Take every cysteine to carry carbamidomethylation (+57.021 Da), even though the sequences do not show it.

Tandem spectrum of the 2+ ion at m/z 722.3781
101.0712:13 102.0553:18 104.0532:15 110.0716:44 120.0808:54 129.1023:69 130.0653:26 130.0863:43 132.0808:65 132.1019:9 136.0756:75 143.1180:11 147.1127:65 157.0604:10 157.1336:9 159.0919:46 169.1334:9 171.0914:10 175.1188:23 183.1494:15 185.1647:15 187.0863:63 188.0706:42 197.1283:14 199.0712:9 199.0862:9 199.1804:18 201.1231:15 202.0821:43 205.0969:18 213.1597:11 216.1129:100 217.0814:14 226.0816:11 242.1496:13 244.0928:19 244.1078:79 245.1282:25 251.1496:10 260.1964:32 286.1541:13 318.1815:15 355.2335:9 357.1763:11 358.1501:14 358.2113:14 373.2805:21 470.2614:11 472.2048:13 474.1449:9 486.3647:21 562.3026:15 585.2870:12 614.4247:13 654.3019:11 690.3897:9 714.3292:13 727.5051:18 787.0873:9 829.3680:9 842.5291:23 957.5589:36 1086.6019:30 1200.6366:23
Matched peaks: y1 +K = 147.1127, y2 +I = 260.1964, y3 +L = 373.2805, y4 +L = 486.3647, y5 +Q = 614.4247, y6 +L = 727.5051, y7 +D = 842.5291, y8 +D = 957.5589, y9 +E = 1086.6019, y10 +N = 1200.6366, b2 +GW = 244.1078, b3 +N = 358.1501, y1-H2O = 129.1023, y1-NH3 = 130.0863, a2 = 216.1129, internal LQL = 355.2335, internal DLQ = 357.1763, internal DLQL = 470.2614, internal DDLQ = 472.2048, internal NEDD = 474.1449, Imm-Q = 101.0712, Imm-E = 102.0553, Imm-W = 159.0919
Assignment: GWNEDDLQLLIK
Confidence: 99%
Other contenders: none in contention
PTMs: none | Chemical formula: C65H102N16O21 | Monoisotopic mass: 1442.7405 Da | Precursor error: +0.8 ppm | Matched intensity: 46% | Cleavages seen: 10 of 11 | Protein match: DnaJ homolog subfamily C member 2 (dnajc2, A0A8C4INJ0) | Location: 452-463 | Protein's organism: Dicentrarchus labrax | Precursor neutral mass: 1442.742 Da | Order not shown by the fragments: G1-W2

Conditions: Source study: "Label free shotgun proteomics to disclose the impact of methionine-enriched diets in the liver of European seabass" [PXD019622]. The origin of the sample is Dicentrarchus labrax. Recorded for this sample: material: liver; time: 85 days of feeding. Peptides were produced with trypsin as the protease. Spectra were acquired on Q Exactive.